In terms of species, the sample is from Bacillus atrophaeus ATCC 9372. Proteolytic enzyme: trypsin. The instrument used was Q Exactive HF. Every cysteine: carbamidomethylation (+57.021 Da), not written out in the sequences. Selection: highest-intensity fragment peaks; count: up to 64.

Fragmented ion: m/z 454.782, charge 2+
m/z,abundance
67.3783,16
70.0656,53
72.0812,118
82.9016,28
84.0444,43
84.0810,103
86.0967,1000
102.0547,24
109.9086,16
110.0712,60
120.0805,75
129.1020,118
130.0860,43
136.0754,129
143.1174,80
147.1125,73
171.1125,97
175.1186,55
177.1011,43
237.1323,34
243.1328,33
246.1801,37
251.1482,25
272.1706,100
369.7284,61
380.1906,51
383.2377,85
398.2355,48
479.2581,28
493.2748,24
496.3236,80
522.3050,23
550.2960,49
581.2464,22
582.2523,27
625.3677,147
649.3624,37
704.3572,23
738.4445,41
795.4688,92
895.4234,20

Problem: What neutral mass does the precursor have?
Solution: The neutral mass is 907.549 Da, from (m/z − 1.00728) × 2.

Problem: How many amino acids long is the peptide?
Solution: 8 residues long.

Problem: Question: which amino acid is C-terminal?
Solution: K, lysine.

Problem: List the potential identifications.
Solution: LGIELHVK
ID confidence: almost certain

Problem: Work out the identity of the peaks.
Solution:
mz,ion
72.0812,immonium V
84.0444,immonium E-H2O
84.0810,immonium K-NH3
86.0967,immonium L/I
102.0547,immonium E
110.0712,immonium H
129.1020,y1-H2O
130.0860,y1-NH3
143.1174,a2
147.1125,y1
171.1125,b2
237.1323,internal HV
243.1328,internal IE
246.1801,y2
251.1482,internal LH
369.7284,y6 2+
380.1906,internal ELH
383.2377,y3
398.2355,y7 2+
479.2581,internal ELHV
493.2748,internal IELH
496.3236,y4
625.3677,y5
738.4445,y6
795.4688,y7

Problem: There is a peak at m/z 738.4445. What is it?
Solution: The peak at m/z 738.4445 is y6: the last 6 residues (IELHVK), charge 1+.

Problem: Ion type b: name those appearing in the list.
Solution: b2.